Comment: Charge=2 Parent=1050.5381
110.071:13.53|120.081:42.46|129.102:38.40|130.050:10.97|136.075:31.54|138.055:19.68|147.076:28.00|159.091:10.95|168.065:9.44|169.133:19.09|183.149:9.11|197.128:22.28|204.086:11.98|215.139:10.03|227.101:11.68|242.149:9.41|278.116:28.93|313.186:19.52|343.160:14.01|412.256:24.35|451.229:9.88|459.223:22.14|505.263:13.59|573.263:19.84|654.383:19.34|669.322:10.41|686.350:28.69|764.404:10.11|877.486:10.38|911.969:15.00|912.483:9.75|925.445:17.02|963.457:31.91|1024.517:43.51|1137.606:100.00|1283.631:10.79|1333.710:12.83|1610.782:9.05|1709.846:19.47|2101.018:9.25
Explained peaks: 147.076 -> y1 | 278.116 -> y2 | 963.457 -> y8 | 925.445 -> b8 | 1024.517 -> b9 | 1137.606 -> b10 | 1333.710 -> b12 | 1709.846 -> b15 | 911.969 -> b16++ | 130.050 -> y1-NH3 | 169.133 -> int PV-CO | 197.128 -> int PV | 343.160 -> int DNL | 459.223 -> int PVFD | 573.263 -> int PVFDN | 686.350 -> int PVFDNL | 110.071 -> immonium H | 120.081 -> immonium F | 136.075 -> immonium Y
Call: YPHISVNNVLPVFDNLMQ
Assignment confidence: highly likely
Modifications: none; Chemical formula: C96H146N24O27S; Calculated mass: 2099.0510 Da; Error: +5.1 ppm; Backbone bonds with an ion: 7 of 17; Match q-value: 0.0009; Stretches of unproven order: Y1-N8, P11-V12, F13-N15

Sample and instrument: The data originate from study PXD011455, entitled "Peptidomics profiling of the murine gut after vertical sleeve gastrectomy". The sample under study is from Mus musculus. Sample conditions: extract: 80% acetonitrile supernatant, HLB solid phase extraction, reduced and alkylated peptides. No digest: the peptides were measured without adding a protease. Recorded on Q Exactive.